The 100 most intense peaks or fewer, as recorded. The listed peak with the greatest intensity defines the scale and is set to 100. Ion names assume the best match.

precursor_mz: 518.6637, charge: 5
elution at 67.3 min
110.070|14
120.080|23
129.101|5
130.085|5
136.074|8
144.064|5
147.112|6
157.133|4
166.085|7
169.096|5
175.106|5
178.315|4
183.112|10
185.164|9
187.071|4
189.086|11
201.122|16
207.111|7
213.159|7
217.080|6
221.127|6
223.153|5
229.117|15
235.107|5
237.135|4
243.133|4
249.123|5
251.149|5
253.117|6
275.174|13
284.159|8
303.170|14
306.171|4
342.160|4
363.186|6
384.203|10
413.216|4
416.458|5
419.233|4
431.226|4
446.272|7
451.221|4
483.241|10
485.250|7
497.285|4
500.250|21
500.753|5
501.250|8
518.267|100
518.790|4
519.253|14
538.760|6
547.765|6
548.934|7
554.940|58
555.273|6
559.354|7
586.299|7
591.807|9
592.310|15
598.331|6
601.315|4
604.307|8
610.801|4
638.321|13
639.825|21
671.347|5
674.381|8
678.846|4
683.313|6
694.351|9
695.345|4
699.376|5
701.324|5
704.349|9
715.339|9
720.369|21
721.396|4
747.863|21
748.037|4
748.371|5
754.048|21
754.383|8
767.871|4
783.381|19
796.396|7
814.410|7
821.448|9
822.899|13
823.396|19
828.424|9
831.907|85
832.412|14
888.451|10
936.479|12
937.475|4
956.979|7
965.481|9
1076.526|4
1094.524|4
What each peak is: y1 = 147.112 | y3 = 363.186 | y4 = 500.250 | y6 = 715.339 | y7 = 828.424 | y8 = 965.481 | y8(2+) = 483.241 | y9 = 1094.524 | y9(2+) = 547.765 | y10(2+) = 604.307 | y11(2+) = 639.825 | y12(2+) = 704.349 | y13(2+) = 747.863 | y14(2+) = 783.381 | y15(2+) = 831.907 | y15(3+) = 554.940 | y16(2+) = 888.451 | y17(2+) = 956.979 | y17(3+) = 638.321 | y18(3+) = 671.347 | y19(3+) = 720.369 | y20(3+) = 754.048 | b2 = 229.117 | b7 = 814.410 | b11(2+) = 591.807 | y1-18 = 129.101 | y1-17 = 130.085 | y9-18(2+) = 538.760 | y12-18(2+) = 695.345 | y15-18(2+) = 822.899 | y15-17(2+) = 823.396 | b7-18 = 796.396 | a2 = 201.122 | PA internal = 169.096 | DT-28 internal = 189.086 | DT internal = 217.080 | TF-28 internal = 221.127 | HI-28 internal = 223.153 | VH internal = 237.135 | LE internal = 243.133 | TF internal = 249.123 | HI internal = 251.149 | FVH internal = 384.203 | TFVH internal = 485.250 | FVHI internal = 497.285 | imm(H) = 110.070 | imm(F) = 120.080 | y4 iso1 = 501.250 | y15(3+) iso1 = 555.273 | y13(2+) iso1 = 748.371 | y20(3+) iso1 = 754.383 | y15(2+) iso1 = 832.412
Top candidate: LDTTFVHIPASEALEHLQSHSEK
Confidence: very high, 99%
Modifications: none | Elemental formula: C114H177N31O38 | Precursor mass error: -1.9 ppm | Explained intensity: 61% | Cleavages seen: 19 of 22 | Source protein: Prefoldin subunit 4 (FGENESH: predicted gene_2.28, A0A0K3C817) | Protein's organism: Rhodotorula toruloides

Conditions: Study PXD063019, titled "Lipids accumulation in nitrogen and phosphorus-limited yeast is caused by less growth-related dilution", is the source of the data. Species listed for the study: Yarrowia lipolytica and Rhodotorula toruloides. Conditions of this sample: strain: IFO0880; material: cells; method: label-free data-dependent acquisition, Orbitrap Fusion Lumos. Digestion: trypsin. Fragmentation type: HCD.